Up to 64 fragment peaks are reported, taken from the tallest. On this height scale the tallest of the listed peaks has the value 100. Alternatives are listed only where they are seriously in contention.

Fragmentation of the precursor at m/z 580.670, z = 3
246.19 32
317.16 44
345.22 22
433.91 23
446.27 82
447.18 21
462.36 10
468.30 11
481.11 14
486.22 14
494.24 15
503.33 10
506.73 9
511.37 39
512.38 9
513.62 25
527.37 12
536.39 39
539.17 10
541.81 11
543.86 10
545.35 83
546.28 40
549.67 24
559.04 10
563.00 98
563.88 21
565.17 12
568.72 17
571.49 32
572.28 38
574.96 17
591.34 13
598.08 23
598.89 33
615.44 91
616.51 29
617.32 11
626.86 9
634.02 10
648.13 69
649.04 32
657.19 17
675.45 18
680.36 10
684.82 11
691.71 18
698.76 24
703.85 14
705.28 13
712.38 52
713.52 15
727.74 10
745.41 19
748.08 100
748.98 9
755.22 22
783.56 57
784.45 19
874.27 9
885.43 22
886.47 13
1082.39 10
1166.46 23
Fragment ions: 246.19 [y2 +AR], 317.16 [y3 +A], 446.27 [y4 +E], 545.35 [y5 +V], 745.41 [y7 +EA], 494.24 [y9 2+ +IE], 615.44 [y11 2+ +EL], 511.37 [b5], 433.91 [b8 2+ +ELI], 563.00 [b10 2+ +EE], 648.13 [b12 2+ +AV], 712.38 [b13 2+ +E], 748.08 [b14 2+ +A], 783.56 [b15 2+ +A], 527.37 [y5-H2O], 574.96 [precursor-H2O 3+], 447.18 [y4 M+1], 512.38 [b5 M+1], 546.28 [y5 M+1]
Putative IDs: {"KVIGIELIEEAVEAAR": "near certain"}
Mods: none | Theoretical neutral mass: 1738.9829 Da | Explained intensity: 54% | Bond coverage: 10 of 15 | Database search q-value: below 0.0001 | Source protein: 23S rRNA (Uracil-5-)-methyltransferase RumA (B2M23_02860, A0AAC9W249) | Position in protein: 335-350 | Species: Eubacterium limosum | Precursor neutral mass: 1738.988 Da

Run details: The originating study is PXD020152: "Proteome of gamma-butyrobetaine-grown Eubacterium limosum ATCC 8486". The sample is from Eubacterium limosum. Sample conditions: strain: ATCC 8486; genome: CP019962.1; material: cells; treatment: gamma-butyrobetaine as growth substrate; dose: 50 mM; medium: defined anaerobic low salt medium. Protein cleavage by trypsin. The spectra were recorded on Orbitrap Fusion. Fragments were measured at unit resolution, so match them within 0.5 m/z.